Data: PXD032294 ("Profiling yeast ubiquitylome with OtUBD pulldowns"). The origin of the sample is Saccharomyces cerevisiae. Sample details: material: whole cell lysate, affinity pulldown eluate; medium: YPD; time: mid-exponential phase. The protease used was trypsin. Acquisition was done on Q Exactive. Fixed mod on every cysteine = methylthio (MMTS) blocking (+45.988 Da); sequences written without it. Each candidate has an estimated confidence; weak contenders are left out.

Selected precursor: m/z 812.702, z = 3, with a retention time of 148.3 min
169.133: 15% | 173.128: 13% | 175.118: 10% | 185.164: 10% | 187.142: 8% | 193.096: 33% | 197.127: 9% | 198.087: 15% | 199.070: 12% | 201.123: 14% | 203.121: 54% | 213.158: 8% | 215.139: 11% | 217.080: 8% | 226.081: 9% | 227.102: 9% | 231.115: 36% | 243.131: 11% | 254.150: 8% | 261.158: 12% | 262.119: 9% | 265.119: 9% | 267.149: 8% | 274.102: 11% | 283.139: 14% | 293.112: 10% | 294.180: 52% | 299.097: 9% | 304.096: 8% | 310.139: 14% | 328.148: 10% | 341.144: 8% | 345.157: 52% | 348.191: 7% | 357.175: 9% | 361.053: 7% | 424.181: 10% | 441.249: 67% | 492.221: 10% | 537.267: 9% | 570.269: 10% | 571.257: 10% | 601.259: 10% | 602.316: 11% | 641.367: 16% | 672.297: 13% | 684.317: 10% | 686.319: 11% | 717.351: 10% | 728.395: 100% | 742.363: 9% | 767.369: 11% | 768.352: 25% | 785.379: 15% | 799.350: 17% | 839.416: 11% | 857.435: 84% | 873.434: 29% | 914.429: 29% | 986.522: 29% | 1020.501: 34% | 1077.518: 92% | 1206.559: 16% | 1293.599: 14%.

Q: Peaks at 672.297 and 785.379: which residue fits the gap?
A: The match is leucine or isoleucine (L/I): gap 113.082, residue mass 113.084.

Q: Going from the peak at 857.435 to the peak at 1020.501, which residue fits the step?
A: The spacing of 163.066 matches tyrosine (Y), whose residue mass is 163.063.

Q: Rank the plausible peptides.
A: MVNPETLENDSEGYESSIFFK
Reliability: 0.99

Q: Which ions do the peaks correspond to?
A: 294.180 -> y2+ | 441.249 -> y3+ | 641.367 -> y5+ | 728.395 -> y6+ | 857.435 -> y7+ | 1020.501 -> y8+ | 1077.518 -> y9+ | 1206.559 -> y10+ | 1293.599 -> y11+ | 231.115 -> b2+ | 345.157 -> b3+ | 571.257 -> b5+ | 672.297 -> b6+ | 785.379 -> b7+ | 914.429 -> b8+ | 839.416 -> y7-H2O+ | 767.369 -> b7-H2O+ | 768.352 -> b7-NH3+ | 203.121 -> a2+ | 173.128 -> internal SI-CO | 187.142 -> internal TL-CO | 197.127 -> internal TL-H2O | 199.070 -> internal SE-H2O | 201.123 -> internal SI | 215.139 -> internal TL | 217.080 -> internal SE | 227.102 -> internal PE | 243.131 -> internal LE | 261.158 -> internal IF | 265.119 -> internal YE-CO | 274.102 -> internal SEG | 293.112 -> internal YE | 310.139 -> internal PET-H2O | 328.148 -> internal PET | 341.144 -> internal NPE | 348.191 -> internal SIF | 357.175 -> internal LEN | 684.317 -> internal PETLEN

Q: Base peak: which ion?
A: For m/z 728.395, the assignment is y6+: the last 6 residues (SSIFFK), charge 1+.

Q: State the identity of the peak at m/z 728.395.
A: m/z: 728.395 | Ion: y6+ | Description: the last 6 residues (SSIFFK), charge 1+

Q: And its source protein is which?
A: pH-response regulator protein palF/RIM8 (RIM8, P53179), residues 415 to 435.

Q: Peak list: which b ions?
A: b2, b3, b5, b6, b7 and b8.